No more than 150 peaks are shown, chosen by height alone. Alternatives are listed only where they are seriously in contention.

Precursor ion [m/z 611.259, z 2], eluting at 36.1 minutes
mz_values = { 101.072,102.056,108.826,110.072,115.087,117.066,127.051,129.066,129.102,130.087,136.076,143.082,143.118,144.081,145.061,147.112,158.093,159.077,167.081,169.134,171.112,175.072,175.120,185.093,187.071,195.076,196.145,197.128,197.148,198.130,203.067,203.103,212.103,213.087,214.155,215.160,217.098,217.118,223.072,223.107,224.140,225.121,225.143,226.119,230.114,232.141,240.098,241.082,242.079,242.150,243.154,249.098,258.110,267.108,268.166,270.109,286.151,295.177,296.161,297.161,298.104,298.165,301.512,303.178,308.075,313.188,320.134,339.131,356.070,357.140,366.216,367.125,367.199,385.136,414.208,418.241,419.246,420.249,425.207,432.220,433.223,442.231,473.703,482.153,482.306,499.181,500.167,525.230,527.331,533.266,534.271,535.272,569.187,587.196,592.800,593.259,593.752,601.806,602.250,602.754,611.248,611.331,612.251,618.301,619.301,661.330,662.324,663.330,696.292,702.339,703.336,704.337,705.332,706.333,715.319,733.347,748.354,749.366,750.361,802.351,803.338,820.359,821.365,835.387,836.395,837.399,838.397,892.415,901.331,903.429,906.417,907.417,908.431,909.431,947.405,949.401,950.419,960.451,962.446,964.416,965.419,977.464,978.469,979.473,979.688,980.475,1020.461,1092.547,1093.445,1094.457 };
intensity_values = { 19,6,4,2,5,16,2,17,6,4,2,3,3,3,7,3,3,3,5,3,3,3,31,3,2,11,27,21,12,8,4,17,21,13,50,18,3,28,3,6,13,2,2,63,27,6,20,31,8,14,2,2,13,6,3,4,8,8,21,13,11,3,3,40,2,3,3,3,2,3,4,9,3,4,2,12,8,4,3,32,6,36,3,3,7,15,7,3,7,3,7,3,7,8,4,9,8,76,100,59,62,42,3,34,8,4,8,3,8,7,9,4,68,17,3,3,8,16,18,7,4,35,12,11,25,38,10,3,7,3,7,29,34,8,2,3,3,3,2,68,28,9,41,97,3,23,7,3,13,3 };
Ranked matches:
1. QEGSDSWEQR - very strong, 99%
Modified residues: none | Bonds covered: 8 of 9 | Protein match: Coiled-coil domain-containing protein 102A (CCDC102A, A0A1D5P017) | Protein positions: 202-211 | Protein's organism: Gallus gallus | Measured neutral mass: 1220.503 Da | Residues the ladder does not order: G3-S4
Fragment matches:
101.072,a1
102.056,E immonium
158.093,y1-NH3
175.120,y1
230.114,a2
240.098,b2-H2O
241.082,b2-NH3
258.110,b2
286.151,y2-NH3
298.104,b3-NH3
303.178,y2
385.136,b4-NH3
414.208,y3-H2O
432.220,y3
433.223,y3 iso1
473.703,y8-H2O^2
499.181,b5-H2O
500.167,b5-NH3
587.196,b6-NH3
602.250,precursor-H2O^2
602.754,precursor-H2O^2 iso1
618.301,y4
619.301,y4 iso1
705.332,y5
706.333,y5 iso1
802.351,y6-H2O
803.338,y6-NH3
820.359,y6
821.365,y6 iso1
901.331,b8-H2O
964.416,y8
965.419,y8 iso1
1093.445,y9
1094.457,y9 iso1
Likely interfering peptide: QIAASSQDSVGR [z=2] - y2 232.141, b2 242.150, b3 313.188, y4 418.241, y5 533.266, y6 661.330, y7 748.354, y8 835.387, y10 977.464

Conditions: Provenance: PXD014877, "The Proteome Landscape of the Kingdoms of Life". Conditions of this sample: organism: Gallus gallus; fraction: high-pH fraction 7. Proteolysis was carried out with trypsin. MS/MS on Q Exactive, fragmentation by HCD.